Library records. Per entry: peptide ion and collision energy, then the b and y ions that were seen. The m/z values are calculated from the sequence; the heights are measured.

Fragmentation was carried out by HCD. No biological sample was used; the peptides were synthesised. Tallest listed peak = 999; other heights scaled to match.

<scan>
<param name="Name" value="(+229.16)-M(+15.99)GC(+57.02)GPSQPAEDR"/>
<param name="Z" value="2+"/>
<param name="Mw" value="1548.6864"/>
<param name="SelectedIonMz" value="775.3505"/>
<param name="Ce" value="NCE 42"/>
<m_z>175.119 587.278 290.146 899.422 956.443 1173.495 651.279 715.337 419.188 377.206 490.226 594.258 1116.474 802.369 963.423 835.364 434.227</m_z>
<rel>999 629 500 470 200 200 70 70 50 40 40 40 40 30 30 20 10</rel>
<ion>"y1" "y5" "y2" "y8" "y9" "y11" "b4" "y6" "y3" "b1" "y4" "b3" "y10" "y7" "b7" "b6" "b2"</ion>
</scan>

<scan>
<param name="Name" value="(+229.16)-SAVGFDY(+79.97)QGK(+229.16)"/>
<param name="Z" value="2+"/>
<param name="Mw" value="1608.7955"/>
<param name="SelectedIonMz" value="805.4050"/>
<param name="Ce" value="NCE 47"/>
<m_z>388.239 317.202 433.297 544.329 487.308 806.425 376.276 561.356 691.398 804.385 919.412 1123.502 1049.454 1066.481</m_z>
<rel>999 949 350 340 330 240 220 110 50 50 20 20 10 10</rel>
<ion>"b2" "b1" "y2" "b4" "b3" "b6" "y1" "y3" "b5" "y4" "y5" "y7" "b7" "y6"</ion>
</scan>

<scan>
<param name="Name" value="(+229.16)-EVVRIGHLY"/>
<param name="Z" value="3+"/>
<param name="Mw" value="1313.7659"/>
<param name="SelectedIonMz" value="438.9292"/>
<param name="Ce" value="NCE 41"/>
<m_z>357.229 442.282 458.281 359.213 557.350 510.811 182.081 883.556 413.771 295.165 713.451 1020.615</m_z>
<rel>999 879 759 599 450 420 310 240 90 60 40 10</rel>
<ion>"b4^2" "b6^2" "b2" "b1" "b3" "b7^2" "y1" "b6" "b5^2" "y2" "b4" "b7"</ion>
</scan>

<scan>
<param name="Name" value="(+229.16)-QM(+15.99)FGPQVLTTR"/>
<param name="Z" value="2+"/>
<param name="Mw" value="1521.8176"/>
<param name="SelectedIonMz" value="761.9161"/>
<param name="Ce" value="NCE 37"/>
<m_z>358.229 175.119 871.500 1018.568 709.354 814.478 276.167 934.465 505.264 377.214 490.298 589.367 652.333 359.216 1033.534 1165.603 717.425 1146.618</m_z>
<rel>999 638 555 444 305 278 194 194 166 139 139 111 111 83 83 55 28 28</rel>
<ion>"b1" "y1" "y8" "y9" "b4" "y7" "y2" "b6" "b2" "y3" "y4" "y5" "b3" "y6^2" "b7" "y10" "y6" "b8"</ion>
</scan>